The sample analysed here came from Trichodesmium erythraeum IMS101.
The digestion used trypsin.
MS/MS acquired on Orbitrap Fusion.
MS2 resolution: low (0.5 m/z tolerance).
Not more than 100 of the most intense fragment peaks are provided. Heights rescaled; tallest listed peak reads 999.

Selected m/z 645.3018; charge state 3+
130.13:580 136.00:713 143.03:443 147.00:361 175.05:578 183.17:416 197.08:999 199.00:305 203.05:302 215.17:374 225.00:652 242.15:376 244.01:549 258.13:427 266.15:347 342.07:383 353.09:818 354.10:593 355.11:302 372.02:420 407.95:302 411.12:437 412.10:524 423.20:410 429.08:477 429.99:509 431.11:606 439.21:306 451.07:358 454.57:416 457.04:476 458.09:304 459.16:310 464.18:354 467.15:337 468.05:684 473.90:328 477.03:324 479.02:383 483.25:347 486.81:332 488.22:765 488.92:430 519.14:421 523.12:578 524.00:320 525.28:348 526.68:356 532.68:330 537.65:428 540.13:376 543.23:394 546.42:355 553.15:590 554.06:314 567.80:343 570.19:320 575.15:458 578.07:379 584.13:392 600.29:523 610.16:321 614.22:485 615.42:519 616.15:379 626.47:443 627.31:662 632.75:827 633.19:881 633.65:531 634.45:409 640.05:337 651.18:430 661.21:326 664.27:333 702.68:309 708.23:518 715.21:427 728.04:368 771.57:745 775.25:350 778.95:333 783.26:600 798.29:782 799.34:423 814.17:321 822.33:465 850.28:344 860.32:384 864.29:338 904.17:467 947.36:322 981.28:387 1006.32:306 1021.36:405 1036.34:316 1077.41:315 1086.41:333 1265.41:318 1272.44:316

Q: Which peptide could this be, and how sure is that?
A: [Gln->pyro-Glu]-QLQDAMLDTHFYFGHK
Conf.: 99%

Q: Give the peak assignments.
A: 197.08 a2; 632.75 y10^2+; 353.09 b3; 798.29 y6; 488.22 y4; 136.00 imm Y; 225.00 b2; 783.26 b7; 651.18 y5; 799.34 y6 isotope; 519.14 y8^2+; 147.00 y1; 1036.34 y8

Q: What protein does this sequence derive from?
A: Nitrogenase iron-molybdenum cofactor biosynthesis protein NifE (nifEN, Q9KJL7), residues 786 to 801.

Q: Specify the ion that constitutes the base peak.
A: m/z 197.08, ion a2, the first 2 residues (QL), charge 1+, minus CO.